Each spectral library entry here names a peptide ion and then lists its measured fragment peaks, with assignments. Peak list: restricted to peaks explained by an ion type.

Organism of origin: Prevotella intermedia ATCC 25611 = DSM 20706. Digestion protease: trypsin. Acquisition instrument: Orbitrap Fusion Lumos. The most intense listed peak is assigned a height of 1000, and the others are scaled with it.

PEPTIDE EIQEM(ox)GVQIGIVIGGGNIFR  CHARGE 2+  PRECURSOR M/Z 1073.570
175.118;155 y1, 215.139;75 a2, 225.123;57 b2-H2O, 229.092;88 internal-GGN, 242.149;56 internal-IQ, 258.108;152 internal-QE
304.132;56 internal-M(ox)GV, 322.187;56 y2, 342.177;182 internal-GGNI, 353.181;142 b3-H2O, 371.192;90 b3, 405.143;111 internal-QEM(ox)
482.224;94 b4-H2O, 500.235;67 b4, 629.258;72 b5-H2O, 663.358;71 y6, 686.281;87 b6-H2O, 720.378;474 y7
739.362;56 b7-CH4SO, 785.349;66 b7-H2O, 803.361;61 b7, 833.462;366 y8, 932.531;430 y9, 1044.504;59 b9
1045.614;111 y10, 1102.636;1000 y11, 1215.720;369 y12, 1326.755;121 y13-NH3, 1343.779;542 y13, 1442.845;73 y14
1443.850;76 y14 isotope, 1499.867;295 y15, 1582.905;68 y16-CH4SO, 1583.906;84 y16-CH4SO isotope, 1711.947;49 y17-CH4SO, 1712.950;58 y17-CH4SO isotope
How sure: 0.99

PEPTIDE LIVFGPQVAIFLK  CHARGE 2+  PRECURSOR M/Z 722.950
120.080;339 F immonium, 129.102;490 y1-H2O, 130.086;161 y1-NH3, 147.113;282 y1, 185.165;101 internal-IV-CO, 199.180;772 a2
213.160;75 internal-IV, 219.149;155 internal-VF-CO, 226.119;104 internal-PQ, 227.175;1000 b2, 247.143;77 internal-VF, 260.197;79 y2
283.140;74 internal-GPQ, 325.186;64 internal-PQV, 326.244;197 b3, 396.225;81 internal-PQVA, 407.267;127 y3, 458.287;163 y8++
591.386;121 y5, 690.456;130 y6, 915.568;289 y8, 972.588;574 y9, 1119.656;396 y10, 1218.721;242 y11
How sure: 0.99

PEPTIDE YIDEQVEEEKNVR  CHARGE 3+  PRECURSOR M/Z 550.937
101.071;101 Q immonium, 136.075;1000 Y immonium, 175.119;127 y1, 201.123;54 internal-ID-CO, 217.082;91 internal-DE-CO, 229.118;64 internal-ID
240.098;46 internal-EQ-H2O, 245.077;153 internal-DE, 249.160;740 a2, 258.109;49 internal-EQ, 274.187;37 y2, 277.155;70 b2
355.125;44 internal-DEQ-H2O, 373.135;266 internal-DEQ, 388.230;97 y3, 472.204;51 internal-DEQV, 501.765;78 y8++, 516.325;118 y4
556.788;106 y9-H2O++, 557.284;193 y9-NH3++, 565.794;80 y9++, 621.310;94 y10-H2O++, 630.316;110 y10++, 645.368;146 y5
678.824;33 y11-H2O++, 679.320;77 y11-NH3++, 687.829;514 y11++, 744.370;102 y12++, 774.411;255 y6, 885.442;76 y7-H2O
903.452;544 y7, 1002.521;295 y8, 1113.552;42 y9-NH3, 1130.579;44 y9
How sure: 0.99

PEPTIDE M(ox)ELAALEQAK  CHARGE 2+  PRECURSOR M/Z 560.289
84.080;54 K-NH3 immonium, 86.096;228 L/I immonium, 101.071;47 Q immonium, 129.102;274 y1-H2O, 130.086;99 y1-NH3, 147.112;206 y1
185.128;56 internal-LA, 213.087;104 b2-CH4SO, 218.150;148 y2, 243.134;60 internal-EL, 249.090;458 a2, 256.165;80 internal-LAA
258.108;57 internal-EQ, 259.074;231 b2-H2O, 277.085;684 b2, 326.171;208 b3-CH4SO, 328.198;116 y3-H2O, 329.181;130 y3-NH3
346.208;215 y3, 371.192;54 internal-LEQ, 372.158;71 b3-H2O, 385.208;85 internal-ELAA, 390.169;563 b3, 397.208;57 b4-CH4SO
442.229;70 internal-ALEQ, 457.240;92 y4-H2O, 461.207;81 b4, 475.251;223 y4, 528.291;226 parent-CH4SO++, 551.777;50 parent-NH3++
588.335;377 y5, 659.372;581 y6, 730.408;1000 y7, 843.492;613 y8, 972.534;122 y9
How sure: 0.99